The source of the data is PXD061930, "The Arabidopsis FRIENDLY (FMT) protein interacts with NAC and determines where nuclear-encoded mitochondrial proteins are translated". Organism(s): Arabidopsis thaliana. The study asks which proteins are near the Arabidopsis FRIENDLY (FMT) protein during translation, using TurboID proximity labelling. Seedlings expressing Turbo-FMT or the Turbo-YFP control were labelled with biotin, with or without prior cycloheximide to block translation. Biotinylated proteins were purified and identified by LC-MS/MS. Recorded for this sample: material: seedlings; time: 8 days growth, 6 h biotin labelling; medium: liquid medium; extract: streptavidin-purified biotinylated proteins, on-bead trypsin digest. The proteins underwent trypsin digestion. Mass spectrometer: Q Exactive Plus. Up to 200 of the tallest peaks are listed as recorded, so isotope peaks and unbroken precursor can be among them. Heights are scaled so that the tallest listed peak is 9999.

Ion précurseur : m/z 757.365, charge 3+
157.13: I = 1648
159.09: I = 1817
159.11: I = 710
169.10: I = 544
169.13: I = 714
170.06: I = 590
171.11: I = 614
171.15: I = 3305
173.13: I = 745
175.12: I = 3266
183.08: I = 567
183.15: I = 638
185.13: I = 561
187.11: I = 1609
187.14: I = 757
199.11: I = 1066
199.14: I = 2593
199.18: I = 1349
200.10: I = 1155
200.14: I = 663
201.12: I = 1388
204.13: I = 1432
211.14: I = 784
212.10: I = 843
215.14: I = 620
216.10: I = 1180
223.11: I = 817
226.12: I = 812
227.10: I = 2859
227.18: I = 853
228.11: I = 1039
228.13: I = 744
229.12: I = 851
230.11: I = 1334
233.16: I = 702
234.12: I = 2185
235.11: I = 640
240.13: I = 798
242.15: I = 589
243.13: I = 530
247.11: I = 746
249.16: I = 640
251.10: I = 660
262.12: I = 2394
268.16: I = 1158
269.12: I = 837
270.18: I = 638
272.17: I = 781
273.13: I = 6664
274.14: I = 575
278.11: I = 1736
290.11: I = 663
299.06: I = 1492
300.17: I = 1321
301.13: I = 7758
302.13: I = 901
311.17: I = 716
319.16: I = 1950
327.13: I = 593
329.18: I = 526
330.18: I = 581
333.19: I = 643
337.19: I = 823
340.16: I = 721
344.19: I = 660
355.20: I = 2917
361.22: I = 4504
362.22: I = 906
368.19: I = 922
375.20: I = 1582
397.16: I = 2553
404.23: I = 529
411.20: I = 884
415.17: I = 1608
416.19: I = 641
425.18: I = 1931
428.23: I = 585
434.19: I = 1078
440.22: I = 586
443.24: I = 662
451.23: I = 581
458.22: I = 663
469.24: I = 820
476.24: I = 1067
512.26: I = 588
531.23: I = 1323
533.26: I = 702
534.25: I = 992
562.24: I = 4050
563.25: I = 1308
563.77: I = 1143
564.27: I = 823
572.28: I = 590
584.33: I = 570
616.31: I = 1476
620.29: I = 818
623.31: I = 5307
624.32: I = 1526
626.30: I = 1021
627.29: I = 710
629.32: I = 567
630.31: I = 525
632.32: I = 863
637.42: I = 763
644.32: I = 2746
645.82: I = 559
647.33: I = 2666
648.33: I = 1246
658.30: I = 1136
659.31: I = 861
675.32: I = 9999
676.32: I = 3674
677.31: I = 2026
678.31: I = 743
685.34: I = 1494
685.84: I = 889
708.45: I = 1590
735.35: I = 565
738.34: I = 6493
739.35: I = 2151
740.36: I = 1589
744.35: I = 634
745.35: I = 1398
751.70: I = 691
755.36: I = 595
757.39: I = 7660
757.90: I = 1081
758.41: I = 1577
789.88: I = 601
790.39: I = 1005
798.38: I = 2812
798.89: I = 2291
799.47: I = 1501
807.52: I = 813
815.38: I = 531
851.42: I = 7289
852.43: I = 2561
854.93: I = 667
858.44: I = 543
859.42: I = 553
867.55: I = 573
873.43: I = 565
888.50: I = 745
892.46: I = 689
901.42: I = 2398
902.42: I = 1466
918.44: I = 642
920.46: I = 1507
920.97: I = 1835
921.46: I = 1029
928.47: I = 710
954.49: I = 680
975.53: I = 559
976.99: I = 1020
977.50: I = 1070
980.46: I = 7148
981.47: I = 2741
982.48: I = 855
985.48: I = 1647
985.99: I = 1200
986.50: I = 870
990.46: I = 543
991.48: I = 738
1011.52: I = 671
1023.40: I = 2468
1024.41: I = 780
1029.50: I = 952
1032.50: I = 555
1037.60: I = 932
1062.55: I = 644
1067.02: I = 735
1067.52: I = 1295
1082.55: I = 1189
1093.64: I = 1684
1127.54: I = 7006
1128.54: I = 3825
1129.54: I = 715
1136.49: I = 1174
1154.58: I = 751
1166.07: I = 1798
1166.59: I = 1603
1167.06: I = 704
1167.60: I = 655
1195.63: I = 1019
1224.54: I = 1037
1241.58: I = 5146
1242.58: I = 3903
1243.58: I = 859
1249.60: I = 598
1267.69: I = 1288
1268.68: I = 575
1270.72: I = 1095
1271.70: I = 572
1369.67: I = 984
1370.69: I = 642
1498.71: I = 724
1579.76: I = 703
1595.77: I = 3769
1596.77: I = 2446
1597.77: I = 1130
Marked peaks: 159.11 int. SV-CO, 169.10 int. SV-H2O, 175.12 y1, 183.15 int. LP-CO, 187.11 int. SV, 199.11 int. PE-CO, 201.12 int. ID-CO, 211.14 int. LP, 215.14 int. EI-CO, 227.10 int. PE, 229.12 int. ID, 230.11 y4-NH3++, 234.12 int. NF-CO, 243.13 int. EI, 262.12 int. NF, 273.13 a2, 274.14 a2 isotope, 278.11 int. YN, 301.13 b2, 302.13 b2 isotope, 337.19 int. PEK-H2O, 344.19 y3-NH3, 355.20 int. PEK, 361.22 y3, 362.22 y3 isotope, 375.20 int. NFL, 397.16 b3-H2O, 415.17 b3, 425.18 int. YNF, 469.24 int. PEKN, 476.24 y4, 534.25 a4, 562.24 b4, 564.27 y9++, 572.28 b9++, 616.31 int. PEKNF, 623.31 y5, 624.32 y5 isotope, 645.82 b10++, 647.33 a5, 648.33 a5 isotope, 675.32 b5, 676.32 b5 isotope, 685.34 y11++, 685.84 y11++ isotope, 738.34 y6, 745.35 int. PEKNFE, 789.88 y13-NH3++, 790.39 y13-NH3++ isotope, 798.38 y13++, 798.89 y13++ isotope, 815.38 b13-H2O++, 851.42 y7, 852.43 y7 isotope, 854.93 y14++, 901.42 b7, 902.42 b7 isotope, 928.47 y15++, 980.46 y8, 981.47 y8 isotope, 982.48 y8 2nd isotope, 985.48 y16++, 985.99 y16++ isotope, 986.50 y16++ 2nd isotope, 1067.02 y17++, 1067.52 y17++ isotope, 1127.54 y9, 1128.54 y9 isotope, 1129.54 y9 2nd isotope, 1224.54 y10-NH3, 1241.58 y10, 1242.58 y10 isotope, 1243.58 y10 2nd isotope, 1369.67 y11, 1498.71 y12, 1595.77 y13, 1596.77 y13 isotope, 1597.77 y13 2nd isotope
Top candidate: HYNFLPEKNFEIDFDSVR
How sure: 99%
Runners-up: none
Molecular formula: C105H148N26O31
Theoretical neutral mass: 2269.0804 Da
Bonds covered: 16 of 17
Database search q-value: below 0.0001
Precursor neutral mass: 2269.073 Da